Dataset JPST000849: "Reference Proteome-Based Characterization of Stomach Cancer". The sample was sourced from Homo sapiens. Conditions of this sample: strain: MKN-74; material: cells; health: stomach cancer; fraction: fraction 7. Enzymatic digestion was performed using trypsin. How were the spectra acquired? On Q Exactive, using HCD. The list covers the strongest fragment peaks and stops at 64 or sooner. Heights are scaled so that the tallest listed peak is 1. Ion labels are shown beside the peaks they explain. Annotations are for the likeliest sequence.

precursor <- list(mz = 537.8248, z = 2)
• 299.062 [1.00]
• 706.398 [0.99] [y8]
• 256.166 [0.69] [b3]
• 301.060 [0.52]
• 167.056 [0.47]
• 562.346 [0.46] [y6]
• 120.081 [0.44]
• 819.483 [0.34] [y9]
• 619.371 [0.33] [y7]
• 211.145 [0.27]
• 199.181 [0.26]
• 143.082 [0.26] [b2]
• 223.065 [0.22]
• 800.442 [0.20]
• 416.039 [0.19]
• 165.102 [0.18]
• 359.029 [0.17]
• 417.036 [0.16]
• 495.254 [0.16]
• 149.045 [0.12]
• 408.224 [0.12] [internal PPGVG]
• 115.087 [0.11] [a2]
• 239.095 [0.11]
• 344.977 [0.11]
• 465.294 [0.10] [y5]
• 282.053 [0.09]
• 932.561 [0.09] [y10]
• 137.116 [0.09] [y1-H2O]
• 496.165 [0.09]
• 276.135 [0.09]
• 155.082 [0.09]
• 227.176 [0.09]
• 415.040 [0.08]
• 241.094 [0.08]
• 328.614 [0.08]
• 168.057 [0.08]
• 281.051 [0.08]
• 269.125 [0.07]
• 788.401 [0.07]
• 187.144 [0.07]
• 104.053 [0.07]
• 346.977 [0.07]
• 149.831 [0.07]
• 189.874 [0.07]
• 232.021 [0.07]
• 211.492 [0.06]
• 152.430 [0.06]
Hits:
1) AALLSGPPGVGK[+8.0142]	0.99
Modified residues: a heavy SILAC label on K12
Chemical formula: C42[13C]6H83N11[15N]2O14
Monoisotopic mass: 1073.6324 Da
Intensity explained: 37%
Backbone bonds with an ion: 6 of 11
From protein: Replication factor C subunit 1 (RFC1, P35251)
Location: 646-657
Neutral mass: 1073.635 Da